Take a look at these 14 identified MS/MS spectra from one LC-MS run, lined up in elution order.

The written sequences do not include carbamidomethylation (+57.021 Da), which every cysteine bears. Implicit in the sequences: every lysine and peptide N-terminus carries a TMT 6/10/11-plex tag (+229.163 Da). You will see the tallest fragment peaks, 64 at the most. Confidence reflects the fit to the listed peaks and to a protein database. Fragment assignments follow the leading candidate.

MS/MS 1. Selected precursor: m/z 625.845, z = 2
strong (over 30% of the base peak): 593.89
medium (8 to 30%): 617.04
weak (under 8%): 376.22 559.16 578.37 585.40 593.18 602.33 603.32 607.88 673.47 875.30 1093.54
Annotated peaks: [(376.22, "y1+"), (602.33, "y3+"), (875.30, "b6+"), (585.40, "y3-NH3+"), (617.04, "prec-H2O++"), (603.32, "y3+ isotope")]
Likeliest peptide: NSM(ox)APEK
Estimated probability: 0.90
Backbone bonds with an ion: 2 of 6 | Residues the ladder does not order: N1-A4, P5-E6

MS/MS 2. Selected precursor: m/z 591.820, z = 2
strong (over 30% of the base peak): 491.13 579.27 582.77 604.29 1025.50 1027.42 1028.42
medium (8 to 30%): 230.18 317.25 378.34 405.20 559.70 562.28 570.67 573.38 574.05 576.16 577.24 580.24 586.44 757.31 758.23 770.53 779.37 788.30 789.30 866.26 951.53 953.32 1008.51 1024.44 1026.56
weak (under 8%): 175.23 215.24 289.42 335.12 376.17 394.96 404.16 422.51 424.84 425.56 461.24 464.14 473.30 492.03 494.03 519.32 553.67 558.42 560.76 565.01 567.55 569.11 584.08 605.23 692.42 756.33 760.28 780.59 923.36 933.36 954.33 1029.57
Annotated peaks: [(579.27, "y5+"), (692.42, "y6+"), (779.37, "y7+"), (866.26, "y8+"), (317.25, "b1+"), (404.16, "b2+"), (491.13, "b3+"), (604.29, "b4+"), (788.30, "b6+"), (951.53, "b7+"), (1008.51, "b8+"), (464.14, "y4-H2O+"), (562.28, "y5-NH3+"), (473.30, "b3-H2O+"), (933.36, "b7-H2O+"), (376.17, "a2+"), (582.77, "prec-H2O++"), (492.03, "b3+ isotope"), (580.24, "y5+ isotope"), (605.23, "b4+ isotope"), (789.30, "b6+ isotope")]
Likeliest peptide: SSSLPSYGR
Estimated probability: 0.99
Backbone bonds with an ion: 7 of 8 | Residues the ladder does not order: P5-S6

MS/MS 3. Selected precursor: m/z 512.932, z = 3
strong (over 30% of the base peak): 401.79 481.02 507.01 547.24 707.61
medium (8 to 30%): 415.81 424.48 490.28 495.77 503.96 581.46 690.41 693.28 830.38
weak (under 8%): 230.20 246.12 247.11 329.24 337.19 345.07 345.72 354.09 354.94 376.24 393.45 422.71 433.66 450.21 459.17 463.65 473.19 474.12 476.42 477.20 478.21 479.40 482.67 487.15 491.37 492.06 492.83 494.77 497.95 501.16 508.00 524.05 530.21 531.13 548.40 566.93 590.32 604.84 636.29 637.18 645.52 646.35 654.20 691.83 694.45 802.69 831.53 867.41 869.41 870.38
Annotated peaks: [(376.24, "y1+"), (490.28, "y2+"), (547.24, "y3+"), (422.71, "y5++"), (604.84, "y8++"), (329.24, "b1+"), (636.29, "b3+"), (693.28, "b4+"), (830.38, "b5+"), (415.81, "b5++"), (495.77, "b6++"), (581.46, "b8++"), (690.41, "y4-NH3+"), (507.01, "prec-H2O+++"), (548.40, "y3+ isotope"), (694.45, "b4+ isotope"), (831.53, "b5+ isotope")]
Likeliest peptide: VFCGHCGNK
Estimated probability: 0.99
Backbone bonds with an ion: 7 of 8 | Residues the ladder does not order: F2-C3

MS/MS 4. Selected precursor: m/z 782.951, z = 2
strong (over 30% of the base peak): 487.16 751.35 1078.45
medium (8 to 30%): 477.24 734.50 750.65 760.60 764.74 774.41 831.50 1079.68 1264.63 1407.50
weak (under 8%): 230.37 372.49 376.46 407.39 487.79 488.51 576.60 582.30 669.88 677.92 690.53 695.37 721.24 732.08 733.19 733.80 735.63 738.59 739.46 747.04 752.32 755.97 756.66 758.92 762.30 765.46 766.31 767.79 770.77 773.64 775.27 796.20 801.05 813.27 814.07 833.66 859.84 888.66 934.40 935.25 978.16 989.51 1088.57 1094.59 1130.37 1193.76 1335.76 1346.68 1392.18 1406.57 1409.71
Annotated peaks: [(477.24, "y2+"), (734.50, "y5+"), (833.66, "y6+"), (934.40, "y7+"), (1078.45, "y9+"), (1193.76, "y10+"), (1264.63, "y11+"), (487.16, "b3+"), (831.50, "b7+"), (989.51, "b9+"), (1088.57, "b10+"), (813.27, "b7-H2O+"), (735.63, "y5+ isotope"), (935.25, "y7+ isotope")]
Likeliest peptide: AADGSTVGTVTK
Estimated probability: 0.99
Backbone bonds with an ion: 8 of 11 | Residues the ladder does not order: G4-S5, G8-T9, T11-K12

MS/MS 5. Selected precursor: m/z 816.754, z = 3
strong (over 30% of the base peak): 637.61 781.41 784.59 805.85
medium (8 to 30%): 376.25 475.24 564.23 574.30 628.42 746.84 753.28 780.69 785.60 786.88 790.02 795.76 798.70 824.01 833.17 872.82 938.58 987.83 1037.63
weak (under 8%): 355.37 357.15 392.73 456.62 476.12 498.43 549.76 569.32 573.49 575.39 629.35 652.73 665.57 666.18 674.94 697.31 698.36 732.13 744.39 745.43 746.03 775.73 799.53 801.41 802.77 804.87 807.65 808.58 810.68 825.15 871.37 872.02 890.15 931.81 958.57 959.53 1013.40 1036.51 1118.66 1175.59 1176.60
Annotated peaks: [(376.25, "y1+"), (475.24, "y2+"), (574.30, "y3+"), (784.59, "y5+"), (958.57, "y7+"), (1118.66, "y8+"), (1175.59, "y9+"), (569.32, "b3+"), (697.31, "b4+"), (1013.40, "b7+"), (637.61, "b9++"), (746.03, "b11++"), (987.83, "b16++"), (628.42, "b9-H2O++"), (780.69, "b12-H2O++ or b12-NH3++"), (824.01, "b13-H2O++ or y13-H2O++"), (833.17, "y13++ or b13++"), (872.82, "b14-NH3++ or b14-H2O++"), (476.12, "y2+ isotope"), (785.60, "y5+ isotope"), (1176.60, "y9+ isotope")]
Likeliest peptide: AMHQSQTMEGCSSPIVVK
Estimated probability: 0.99
Backbone bonds with an ion: 10 of 17 | Residues the ladder does not order: A1-H3, S5-T7, M8-E9, P14-I15

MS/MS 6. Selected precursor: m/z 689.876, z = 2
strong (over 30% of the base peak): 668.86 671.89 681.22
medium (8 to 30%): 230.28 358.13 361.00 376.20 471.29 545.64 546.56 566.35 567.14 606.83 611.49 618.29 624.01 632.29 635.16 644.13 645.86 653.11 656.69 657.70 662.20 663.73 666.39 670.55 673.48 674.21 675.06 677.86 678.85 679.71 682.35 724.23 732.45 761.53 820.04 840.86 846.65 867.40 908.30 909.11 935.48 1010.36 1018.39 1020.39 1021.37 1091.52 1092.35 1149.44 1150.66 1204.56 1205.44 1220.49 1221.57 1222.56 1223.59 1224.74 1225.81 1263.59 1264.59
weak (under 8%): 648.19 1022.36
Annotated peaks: [(908.30, "y7+"), (1021.37, "y8+"), (358.13, "b1+"), (471.29, "b2+"), (618.29, "b3+"), (732.45, "b4+"), (1020.39, "b6+"), (1091.52, "b7+"), (1204.56, "b8+"), (681.22, "prec-H2O++"), (909.11, "y7+ isotope"), (1022.36, "y8+ isotope"), (1205.44, "b8+ isotope")]
Likeliest peptide: QLFNCQALR
Estimated probability: 0.99
Backbone bonds with an ion: 7 of 8 | Residues the ladder does not order: C5-Q6

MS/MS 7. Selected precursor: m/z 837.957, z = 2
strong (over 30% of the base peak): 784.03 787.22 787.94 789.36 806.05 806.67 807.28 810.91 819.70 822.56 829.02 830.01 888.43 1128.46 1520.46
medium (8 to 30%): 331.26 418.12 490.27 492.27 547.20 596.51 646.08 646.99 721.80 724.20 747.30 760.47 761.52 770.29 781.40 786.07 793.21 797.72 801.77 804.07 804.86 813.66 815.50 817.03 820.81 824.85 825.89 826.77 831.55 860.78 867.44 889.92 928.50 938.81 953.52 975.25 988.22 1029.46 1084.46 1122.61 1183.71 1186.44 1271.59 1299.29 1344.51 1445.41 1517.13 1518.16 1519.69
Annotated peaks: [(492.27, "y4+"), (787.22, "y7+"), (1128.46, "y11+"), (1344.51, "y13+"), (331.26, "b1+"), (418.12, "b2+"), (547.20, "b3+"), (789.36, "b6+"), (888.43, "b7+"), (1084.46, "b9+"), (1183.71, "b10+"), (829.02, "prec-H2O++")]
Likeliest peptide: TSENGAVPVVSVMR
Estimated probability: 0.99
Backbone bonds with an ion: 7 of 13 | Residues the ladder does not order: N4-A6, P8-V9, S11-R14

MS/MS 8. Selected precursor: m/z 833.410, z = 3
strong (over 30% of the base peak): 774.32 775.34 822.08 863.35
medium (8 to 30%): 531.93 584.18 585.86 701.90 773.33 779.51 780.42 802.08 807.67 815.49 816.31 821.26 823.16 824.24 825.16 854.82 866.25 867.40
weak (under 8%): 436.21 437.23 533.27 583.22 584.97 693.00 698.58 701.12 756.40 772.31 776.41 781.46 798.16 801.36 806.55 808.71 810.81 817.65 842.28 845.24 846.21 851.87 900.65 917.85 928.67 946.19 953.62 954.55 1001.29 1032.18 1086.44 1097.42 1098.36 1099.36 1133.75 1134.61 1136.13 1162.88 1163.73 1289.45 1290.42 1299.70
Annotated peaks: [(436.21, "y3+"), (583.22, "y4+"), (779.51, "y6+"), (866.25, "y7+"), (1097.42, "y10+"), (863.35, "y16++"), (774.32, "b5+"), (1086.44, "b8+"), (773.33, "b13++"), (756.40, "b5-H2O+"), (807.67, "b14-H2O++"), (584.18, "y11-NH3++ or y11-H2O++"), (775.34, "b5+ isotope"), (780.42, "y6+ isotope")]
Likeliest peptide: NTETVPSQNNSGSSSPVFNFR
Estimated probability: 0.90
Backbone bonds with an ion: 8 of 20 | Residues the ladder does not order: N1-V5, P6-Q8, N9-S11, G12-S13, P16-V17, N19-R21

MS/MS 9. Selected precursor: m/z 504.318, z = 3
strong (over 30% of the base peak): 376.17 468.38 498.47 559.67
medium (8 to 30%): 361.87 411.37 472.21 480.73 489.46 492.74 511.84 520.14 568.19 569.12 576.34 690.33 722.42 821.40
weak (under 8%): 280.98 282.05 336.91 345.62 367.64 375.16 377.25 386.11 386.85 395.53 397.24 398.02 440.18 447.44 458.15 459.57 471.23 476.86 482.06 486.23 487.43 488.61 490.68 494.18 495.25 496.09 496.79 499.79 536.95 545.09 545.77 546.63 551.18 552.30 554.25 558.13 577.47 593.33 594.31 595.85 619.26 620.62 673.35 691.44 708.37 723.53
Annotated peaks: [(376.17, "y1+"), (489.46, "y2+"), (576.34, "y3+"), (690.33, "y4+"), (593.33, "b3+"), (722.42, "b4+"), (361.87, "b4++"), (821.40, "b5+"), (411.37, "b5++"), (468.38, "b6++"), (511.84, "b7++"), (568.19, "b8++"), (472.21, "y2-NH3+"), (559.67, "b8-H2O++ or b8-NH3++"), (498.47, "prec-H2O+++"), (377.25, "y1+ isotope"), (577.47, "y3+ isotope"), (594.31, "b3+ isotope"), (691.44, "y4+ isotope"), (723.53, "b4+ isotope")]
Likeliest peptide: HLLEVNSLK
Estimated probability: 0.99
Backbone bonds with an ion: 6 of 8 | Residues the ladder does not order: H1-L3

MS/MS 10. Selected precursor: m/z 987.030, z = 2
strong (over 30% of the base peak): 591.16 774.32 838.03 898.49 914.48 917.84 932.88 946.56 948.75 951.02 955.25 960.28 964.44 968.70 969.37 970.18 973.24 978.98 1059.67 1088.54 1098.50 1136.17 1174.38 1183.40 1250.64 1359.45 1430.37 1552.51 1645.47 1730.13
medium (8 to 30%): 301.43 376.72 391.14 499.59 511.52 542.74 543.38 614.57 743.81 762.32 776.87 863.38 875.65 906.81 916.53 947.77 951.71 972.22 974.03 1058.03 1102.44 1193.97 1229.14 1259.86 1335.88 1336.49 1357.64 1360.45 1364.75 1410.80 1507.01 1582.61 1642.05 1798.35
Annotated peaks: [(391.14, "y3+"), (762.32, "y7+"), (946.56, "y9+"), (1059.67, "y10+"), (1174.38, "y11+"), (1359.45, "y13+"), (1430.37, "y14+"), (543.38, "b3+"), (914.48, "b7+"), (1098.50, "b9+"), (1410.80, "b12+"), (1582.61, "b14+"), (1360.45, "y13+ isotope")]
Likeliest peptide: VTIANADLALAQGDTDR
Estimated probability: 0.99
Backbone bonds with an ion: 9 of 16 | Residues the ladder does not order: V1-I3, N5-A6, A11-Q12, G13-D14, T15-R17

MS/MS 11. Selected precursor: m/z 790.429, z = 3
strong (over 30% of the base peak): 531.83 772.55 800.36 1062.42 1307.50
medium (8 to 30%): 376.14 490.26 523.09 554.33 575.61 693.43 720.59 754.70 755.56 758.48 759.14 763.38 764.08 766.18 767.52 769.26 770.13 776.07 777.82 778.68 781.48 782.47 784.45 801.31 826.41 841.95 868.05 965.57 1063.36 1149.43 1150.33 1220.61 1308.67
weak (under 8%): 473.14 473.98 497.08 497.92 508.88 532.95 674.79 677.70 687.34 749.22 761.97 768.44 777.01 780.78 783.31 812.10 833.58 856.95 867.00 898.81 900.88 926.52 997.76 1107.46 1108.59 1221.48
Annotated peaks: [(781.48, "y7+"), (965.57, "y9+"), (1062.42, "y10+"), (531.83, "y10++"), (1149.43, "y11+"), (575.61, "y11++"), (841.95, "y16++"), (687.34, "b4+"), (800.36, "b5+"), (1107.46, "b8+"), (1220.61, "b9+"), (1307.50, "b10+"), (763.38, "y7-H2O+"), (784.45, "prec-H2O+++"), (801.31, "b5+ isotope"), (1063.36, "y10+ isotope"), (1150.33, "y11+ isotope"), (1221.48, "b9+ isotope"), (1308.67, "b10+ isotope")]
Likeliest peptide: AEEQLPPLLSPPSPSTPHSR
Estimated probability: 0.90
Backbone bonds with an ion: 7 of 19 | Residues the ladder does not order: A1-Q4, P6-L8, P12-S13, P14-R20

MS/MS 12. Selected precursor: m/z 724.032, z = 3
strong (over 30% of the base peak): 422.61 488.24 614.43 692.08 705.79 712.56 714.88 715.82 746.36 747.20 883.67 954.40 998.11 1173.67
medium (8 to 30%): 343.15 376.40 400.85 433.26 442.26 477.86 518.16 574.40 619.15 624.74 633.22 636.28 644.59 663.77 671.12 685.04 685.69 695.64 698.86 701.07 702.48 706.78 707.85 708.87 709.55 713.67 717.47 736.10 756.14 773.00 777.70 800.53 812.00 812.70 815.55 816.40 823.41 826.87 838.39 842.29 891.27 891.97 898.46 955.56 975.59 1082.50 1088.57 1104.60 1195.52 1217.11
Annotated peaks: [(518.16, "y4+"), (633.22, "y5+"), (746.36, "y6+"), (442.26, "y7++"), (954.40, "y8+"), (477.86, "y8++"), (1082.50, "y9+"), (1195.52, "y10+"), (663.77, "y11++"), (712.56, "y12++"), (488.24, "b2+"), (619.15, "b3+"), (747.20, "b4+"), (422.61, "b5++"), (1088.57, "b7+"), (644.59, "b9++"), (826.87, "b12++"), (816.40, "a5+"), (955.56, "y8+ isotope")]
Likeliest peptide: EEMQPMLQAHLDELTR
Estimated probability: 0.99
Backbone bonds with an ion: 11 of 15 | Residues the ladder does not order: E1-E2, E13-R16

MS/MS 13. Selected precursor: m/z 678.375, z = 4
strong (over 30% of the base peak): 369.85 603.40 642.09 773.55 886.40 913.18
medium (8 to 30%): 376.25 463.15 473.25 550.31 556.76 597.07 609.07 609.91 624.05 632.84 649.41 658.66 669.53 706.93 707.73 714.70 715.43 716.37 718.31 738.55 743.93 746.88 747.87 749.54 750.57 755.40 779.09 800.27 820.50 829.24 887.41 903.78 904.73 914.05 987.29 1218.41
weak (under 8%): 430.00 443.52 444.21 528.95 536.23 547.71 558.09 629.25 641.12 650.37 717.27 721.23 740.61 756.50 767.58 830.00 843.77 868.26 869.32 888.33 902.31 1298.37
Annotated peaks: [(376.25, "y1+"), (473.25, "y2+"), (738.55, "y5+"), (369.85, "y5++"), (746.88, "y13++"), (820.50, "y14++"), (843.77, "b14++"), (987.29, "b17++"), (755.40, "b5-NH3+"), (749.54, "b12-H2O++"), (756.50, "b5-NH3+ isotope")]
Likeliest peptide: QSTEPSIVM(ox)PSIGLSAEPPAPK
Estimated probability: 0.90
Backbone bonds with an ion: 6 of 21 | Residues the ladder does not order: Q1-V8, P10-L14, S15-E17, P18-A20

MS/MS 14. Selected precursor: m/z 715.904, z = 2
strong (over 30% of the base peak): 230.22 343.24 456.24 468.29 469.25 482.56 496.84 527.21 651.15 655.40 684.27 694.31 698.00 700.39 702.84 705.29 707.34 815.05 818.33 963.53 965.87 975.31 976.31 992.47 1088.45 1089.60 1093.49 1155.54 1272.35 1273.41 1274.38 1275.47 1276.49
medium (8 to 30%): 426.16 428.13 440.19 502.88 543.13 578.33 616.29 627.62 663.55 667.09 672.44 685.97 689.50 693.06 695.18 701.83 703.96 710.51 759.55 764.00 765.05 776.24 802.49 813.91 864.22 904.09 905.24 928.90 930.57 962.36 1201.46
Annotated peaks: [(776.24, "y5+"), (975.31, "y7+"), (1088.45, "y8+"), (343.24, "b1+"), (456.24, "b2+"), (527.21, "b3+"), (655.40, "b4+"), (818.33, "b5+"), (1093.49, "b7+"), (428.13, "a2+"), (976.31, "y7+ isotope"), (1089.60, "y8+ isotope")]
Likeliest peptide: LLAQYFQYR
Estimated probability: 0.99
Backbone bonds with an ion: 6 of 8 | Residues the ladder does not order: F6-Q7, Y8-R9

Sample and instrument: Species listed for the study: Homo sapiens and Mus musculus. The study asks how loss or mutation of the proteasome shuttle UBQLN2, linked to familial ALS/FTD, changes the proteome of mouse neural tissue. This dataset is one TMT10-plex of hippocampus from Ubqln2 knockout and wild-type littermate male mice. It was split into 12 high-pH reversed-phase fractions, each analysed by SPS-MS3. Sample conditions: material: hippocampus; tmt channels: Ubqln2 knockout and wild type littermates mixed; method: TMT10-plex SPS-MS3, Orbitrap Fusion; fraction: 3. Cleaved with trypsin. Dissociation method: CID. Fragment m/z values are accurate only to about 0.5.